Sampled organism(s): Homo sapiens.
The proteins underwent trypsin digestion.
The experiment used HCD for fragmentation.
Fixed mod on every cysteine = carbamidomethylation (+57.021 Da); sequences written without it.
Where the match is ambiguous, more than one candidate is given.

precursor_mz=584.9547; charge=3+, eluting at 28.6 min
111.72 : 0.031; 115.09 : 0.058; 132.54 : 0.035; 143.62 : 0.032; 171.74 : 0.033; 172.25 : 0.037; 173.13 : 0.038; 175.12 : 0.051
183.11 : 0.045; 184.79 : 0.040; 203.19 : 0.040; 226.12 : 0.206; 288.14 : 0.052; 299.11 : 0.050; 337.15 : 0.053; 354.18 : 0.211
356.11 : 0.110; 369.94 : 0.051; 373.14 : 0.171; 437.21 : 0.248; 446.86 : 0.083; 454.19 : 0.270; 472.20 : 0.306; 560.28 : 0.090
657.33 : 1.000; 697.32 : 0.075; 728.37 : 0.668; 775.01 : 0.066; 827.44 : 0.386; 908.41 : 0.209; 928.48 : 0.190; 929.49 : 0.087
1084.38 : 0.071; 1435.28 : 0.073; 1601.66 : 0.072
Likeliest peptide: QDEVPQQTVAPQQQ[Deamidated]R (0.35); or QDEVPQQTVAPQ[Deamidated]QQR (0.35); or QDEVPQQTVAPQQ[Deamidated]QR (0.30)
Same sequence; the site is what is uncertain.
Peaks accounted for (best match): 657.33 y5, 728.37 y6, 827.44 y7, 472.20 b4, 454.19 b4-H2O, 354.18 internal-PQQ, 908.41 b8-H2O, 226.12 internal-PQ, 928.48 y8, 373.14 b3, 356.11 b3-NH3, 560.28 y4, 697.32 b6, 175.12 y1